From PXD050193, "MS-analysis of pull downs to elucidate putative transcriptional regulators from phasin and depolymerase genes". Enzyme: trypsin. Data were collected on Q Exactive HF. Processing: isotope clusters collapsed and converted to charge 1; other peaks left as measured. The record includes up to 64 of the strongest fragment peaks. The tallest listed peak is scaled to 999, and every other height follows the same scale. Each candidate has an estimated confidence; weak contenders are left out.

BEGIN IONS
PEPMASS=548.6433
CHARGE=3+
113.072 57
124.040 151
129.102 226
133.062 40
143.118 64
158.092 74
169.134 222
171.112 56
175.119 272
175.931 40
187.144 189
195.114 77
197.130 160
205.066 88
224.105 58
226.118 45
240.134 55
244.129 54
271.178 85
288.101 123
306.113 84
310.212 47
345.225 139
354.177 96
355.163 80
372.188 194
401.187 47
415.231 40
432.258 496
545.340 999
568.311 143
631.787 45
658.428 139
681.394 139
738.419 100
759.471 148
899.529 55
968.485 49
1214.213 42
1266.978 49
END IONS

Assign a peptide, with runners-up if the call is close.
KDQPVIGM[Oxidation]TILSGLR
Confidence: 99%

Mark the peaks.
545.340  y5
432.258  y4
175.119  y1
169.134  int. PV-CO
372.188  b3
197.130  int. PV
759.471  y7
568.311  b5
681.394  b6
345.225  y3
658.428  y6
288.101  int. GM[Oxidation]T-H2O
738.419  b7
354.177  b3-H2O
205.066  int. GM[Oxidation]
271.178  y2-NH3
306.113  int. GM[Oxidation]T
355.163  b3-NH3
158.092  y1-NH3
143.118  int. IG-CO
171.112  int. IG
899.529  y9-CH4SO
244.129  b2
968.485  b9-H2O
310.212  int. PVI
226.118  b2-H2O
415.231  y4-NH3

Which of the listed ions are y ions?
y1, y3, y4, y5, y6 and y7.